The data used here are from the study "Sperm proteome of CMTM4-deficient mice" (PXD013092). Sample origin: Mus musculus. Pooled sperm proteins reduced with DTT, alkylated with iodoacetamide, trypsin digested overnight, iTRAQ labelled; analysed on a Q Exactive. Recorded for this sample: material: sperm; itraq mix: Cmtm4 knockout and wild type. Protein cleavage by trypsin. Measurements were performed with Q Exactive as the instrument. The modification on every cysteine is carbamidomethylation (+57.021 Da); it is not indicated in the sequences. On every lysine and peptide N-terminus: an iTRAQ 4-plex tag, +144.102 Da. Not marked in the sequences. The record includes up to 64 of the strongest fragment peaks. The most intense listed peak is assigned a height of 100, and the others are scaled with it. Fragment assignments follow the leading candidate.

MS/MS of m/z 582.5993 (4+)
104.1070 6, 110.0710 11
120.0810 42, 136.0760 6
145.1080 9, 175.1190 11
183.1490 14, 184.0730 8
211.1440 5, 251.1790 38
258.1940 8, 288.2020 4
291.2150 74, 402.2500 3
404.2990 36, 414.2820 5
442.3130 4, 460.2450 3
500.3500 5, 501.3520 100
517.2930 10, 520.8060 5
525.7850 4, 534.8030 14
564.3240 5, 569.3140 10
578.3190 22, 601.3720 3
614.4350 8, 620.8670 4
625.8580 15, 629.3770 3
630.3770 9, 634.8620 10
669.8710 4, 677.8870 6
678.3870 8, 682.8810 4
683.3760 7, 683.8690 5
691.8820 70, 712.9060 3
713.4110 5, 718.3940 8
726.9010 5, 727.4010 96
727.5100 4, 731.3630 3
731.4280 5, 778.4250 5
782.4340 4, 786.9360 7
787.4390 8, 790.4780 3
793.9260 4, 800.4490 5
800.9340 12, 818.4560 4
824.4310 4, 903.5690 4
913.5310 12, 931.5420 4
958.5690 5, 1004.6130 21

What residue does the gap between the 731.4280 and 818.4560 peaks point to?
The spacing of 87.0280 matches serine (S), whose residue mass is 87.0320.

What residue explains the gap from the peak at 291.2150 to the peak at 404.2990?
Observed difference: 113.0840. Matching residue: leucine or isoleucine (L/I). Residue mass: 113.0841.

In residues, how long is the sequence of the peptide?
Residues: 18.

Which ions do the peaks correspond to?
291.2150 is y1 +K | 404.2990 is y2 +I | 501.3520 is y3 +P | 251.1790 is y3²⁺ | 614.4350 is y4 +L | 258.1940 is b1 +L | 517.2930 is b3 +MQ | 630.3770 is b4 +I | 731.4280 is b5 +T | 818.4560 is b6 +S | 931.5420 is b7 +L | 534.8030 is b8²⁺ +H | 578.3190 is b9²⁺ +S | 634.8620 is b10²⁺ +L | 691.8820 is b11²⁺ +N | 727.4010 is b12²⁺ +A | 800.9340 is b13²⁺ +F | 713.4110 is b5-H2O | 800.4490 is b6-H2O | 913.5310 is b7-H2O | 569.3140 is b9-H2O²⁺ | 625.8580 is b10-H2O²⁺ | 682.8810 is b11-H2O²⁺ | 683.3760 is b11-NH3²⁺ | 718.3940 is b12-H2O²⁺ | 183.1490 is internal LP-CO | 211.1440 is internal LP | 110.0710 is immonium H | 120.0810 is immonium F | 145.1080 is cleaved tag

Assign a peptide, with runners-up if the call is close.
LMQITSLHSLNAFLLPIK, secure, 99%